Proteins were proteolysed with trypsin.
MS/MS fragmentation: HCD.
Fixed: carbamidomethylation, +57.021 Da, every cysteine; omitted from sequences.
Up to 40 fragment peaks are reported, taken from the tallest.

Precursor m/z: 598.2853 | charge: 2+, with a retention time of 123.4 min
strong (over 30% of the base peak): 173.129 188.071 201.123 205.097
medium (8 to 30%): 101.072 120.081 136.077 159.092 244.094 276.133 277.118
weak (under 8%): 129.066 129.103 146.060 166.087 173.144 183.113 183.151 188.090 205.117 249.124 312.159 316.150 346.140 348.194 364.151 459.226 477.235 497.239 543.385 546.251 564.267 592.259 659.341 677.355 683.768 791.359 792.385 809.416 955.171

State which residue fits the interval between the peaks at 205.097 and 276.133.
Peak-to-peak difference 71.036; matches alanine (A), residue mass 71.037.

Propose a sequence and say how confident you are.
TVFESLDQAW
P(correct): 0.99

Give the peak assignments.
101.072 -> Imm-Q, 120.081 -> Imm-F, 159.092 -> Imm-W, 173.129 -> a2, 183.113 -> b2-H2O, 201.123 -> b2, 205.097 -> y1, 244.094 -> internal-DQ, 249.124 -> internal-FE-CO, 276.133 -> y2, 277.118 -> internal-FE, 316.150 -> internal-SLD, 346.140 -> internal-FES-H2O, 348.194 -> b3, 364.151 -> internal-FES, 459.226 -> b4-H2O, 477.235 -> b4, 546.251 -> b5-H2O, 564.267 -> b5, 659.341 -> b6-H2O, 677.355 -> b6, 792.385 -> b7

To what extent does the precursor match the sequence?
m/z calculated: 598.2851. Resulting error: +0.3 ppm.

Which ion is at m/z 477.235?
m/z 477.235 is due to b4, that is, the first 4 residues (TVFE), charge 1+.

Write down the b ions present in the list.
b2, b3, b4, b5, b6 and b7.